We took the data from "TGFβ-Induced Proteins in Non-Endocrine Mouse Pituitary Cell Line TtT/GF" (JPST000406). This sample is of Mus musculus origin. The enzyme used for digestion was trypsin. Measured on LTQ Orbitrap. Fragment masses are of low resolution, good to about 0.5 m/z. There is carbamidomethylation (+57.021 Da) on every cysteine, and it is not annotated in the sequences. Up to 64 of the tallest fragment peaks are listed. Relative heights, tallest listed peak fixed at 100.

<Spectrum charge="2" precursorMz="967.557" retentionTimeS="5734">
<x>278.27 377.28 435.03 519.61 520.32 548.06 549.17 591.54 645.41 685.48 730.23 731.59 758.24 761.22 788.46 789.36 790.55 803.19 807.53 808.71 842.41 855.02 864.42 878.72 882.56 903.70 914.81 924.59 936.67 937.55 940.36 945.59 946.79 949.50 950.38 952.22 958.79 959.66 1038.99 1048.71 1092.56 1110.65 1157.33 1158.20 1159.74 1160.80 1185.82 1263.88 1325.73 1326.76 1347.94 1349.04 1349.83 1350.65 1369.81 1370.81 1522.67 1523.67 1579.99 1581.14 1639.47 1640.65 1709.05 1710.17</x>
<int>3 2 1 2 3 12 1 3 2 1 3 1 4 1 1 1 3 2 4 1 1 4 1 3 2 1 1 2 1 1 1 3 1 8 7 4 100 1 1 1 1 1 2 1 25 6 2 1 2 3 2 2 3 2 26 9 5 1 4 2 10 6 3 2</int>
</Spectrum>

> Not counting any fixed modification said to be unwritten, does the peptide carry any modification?
Yes, record a heavy SILAC label on R18.

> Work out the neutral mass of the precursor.
The calculation (m/z − 1.00728) × 2 returns 1933.099 Da.

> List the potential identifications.
QPEPLPLPLAASETLVPR[Label:13C(6)]
Posterior probability: 99%

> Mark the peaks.
278.27 = y2; 377.28 = y3; 591.54 = y5; 645.41 = b6-NH3; 807.53 = y7; 808.71 = y7 13C; 855.02 = y16²⁺; 878.72 = y8; 949.50 = y9; 958.79 = parent-H2O²⁺; 1159.74 = y11; 1160.80 = y11 13C; 1325.73 = b13-H2O; 1326.76 = b13-NH3; 1369.81 = y13; 1370.81 = y13 13C; 1579.99 = y15; 1581.14 = y15 13C; 1709.05 = y16; 1710.17 = y16 13C